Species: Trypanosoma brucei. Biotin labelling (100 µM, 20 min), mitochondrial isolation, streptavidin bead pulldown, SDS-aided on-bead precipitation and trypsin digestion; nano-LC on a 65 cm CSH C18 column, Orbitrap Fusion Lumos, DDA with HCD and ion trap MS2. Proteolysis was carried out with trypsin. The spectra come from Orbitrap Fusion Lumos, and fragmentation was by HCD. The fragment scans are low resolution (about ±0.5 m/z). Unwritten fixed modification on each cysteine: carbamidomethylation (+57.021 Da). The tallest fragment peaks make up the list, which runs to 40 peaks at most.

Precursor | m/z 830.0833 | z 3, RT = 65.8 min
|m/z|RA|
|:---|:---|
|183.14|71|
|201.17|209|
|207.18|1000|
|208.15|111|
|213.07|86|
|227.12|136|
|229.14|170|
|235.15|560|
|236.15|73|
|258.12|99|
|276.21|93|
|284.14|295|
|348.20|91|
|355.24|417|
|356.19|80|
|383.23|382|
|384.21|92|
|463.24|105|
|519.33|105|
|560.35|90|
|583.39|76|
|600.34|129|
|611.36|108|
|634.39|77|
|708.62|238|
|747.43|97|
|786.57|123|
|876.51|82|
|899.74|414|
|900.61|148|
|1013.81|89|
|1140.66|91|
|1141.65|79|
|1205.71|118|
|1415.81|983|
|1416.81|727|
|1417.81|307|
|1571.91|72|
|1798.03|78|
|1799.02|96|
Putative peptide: SFLDPMPEGVPLSELELDKDEK (0.99)
Formula: C110H174N24O39S | Mass error: +7.6 ppm | Intensity explained: 65% | Backbone bonds with an ion: 13 of 21 | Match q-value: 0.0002
Matched peaks: [(207.18, "a(2)+"), (1415.81, "y(12)+"), (1416.81, "y(12)+ 13C"), (235.15, "b(2)+"), (899.74, "y(16)++"), (708.62, "y(12)++"), (600.34, "y(16)+++"), (786.57, "y(14)++"), (1205.71, "y(10)+"), (463.24, "b(4)+"), (519.33, "y(4)+"), (258.12, "y(2)-H2O+"), (747.43, "y(6)+"), (1799.02, "y(16)+ 13C"), (276.21, "y(2)+"), (348.20, "b(3)+"), (560.35, "b(5)+"), (1013.81, "y(18)++"), (876.51, "y(7)+"), (1798.03, "y(16)+"), (634.39, "y(5)+"), (1571.91, "y(14)+")]